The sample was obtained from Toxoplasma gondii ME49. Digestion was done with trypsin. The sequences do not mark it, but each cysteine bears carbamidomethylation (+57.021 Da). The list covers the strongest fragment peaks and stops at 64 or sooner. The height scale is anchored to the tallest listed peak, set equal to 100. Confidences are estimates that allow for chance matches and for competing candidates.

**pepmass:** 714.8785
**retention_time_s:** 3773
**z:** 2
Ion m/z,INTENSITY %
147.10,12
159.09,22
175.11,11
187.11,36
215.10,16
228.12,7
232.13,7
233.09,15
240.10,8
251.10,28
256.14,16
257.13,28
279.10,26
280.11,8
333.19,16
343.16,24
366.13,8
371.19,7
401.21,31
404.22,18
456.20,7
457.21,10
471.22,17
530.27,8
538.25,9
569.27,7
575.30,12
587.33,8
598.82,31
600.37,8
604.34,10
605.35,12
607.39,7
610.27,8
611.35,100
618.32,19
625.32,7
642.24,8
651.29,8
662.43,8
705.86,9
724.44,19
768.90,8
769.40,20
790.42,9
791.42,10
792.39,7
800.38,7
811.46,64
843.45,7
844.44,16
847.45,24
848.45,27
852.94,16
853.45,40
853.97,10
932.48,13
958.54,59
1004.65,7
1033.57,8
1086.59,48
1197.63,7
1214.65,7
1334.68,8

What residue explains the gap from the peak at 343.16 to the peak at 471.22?
They sit 128.06 apart, and that matches glutamine (Q) (residue mass 128.06).

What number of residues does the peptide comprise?
Number of residues: 12.

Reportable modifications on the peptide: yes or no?
The answer is no.

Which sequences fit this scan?
1. DVQQFSLPLPER [0.99]

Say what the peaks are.
401.21 = y3, 611.35 = y5, 724.44 = y6, 811.46 = y7, 958.54 = y8, 1086.59 = y9, 1214.65 = y10, 215.10 = b2, 343.16 = b3, 471.22 = b4, 1197.63 = y10-17, 598.82 = y10-18(2+), 187.11 = a2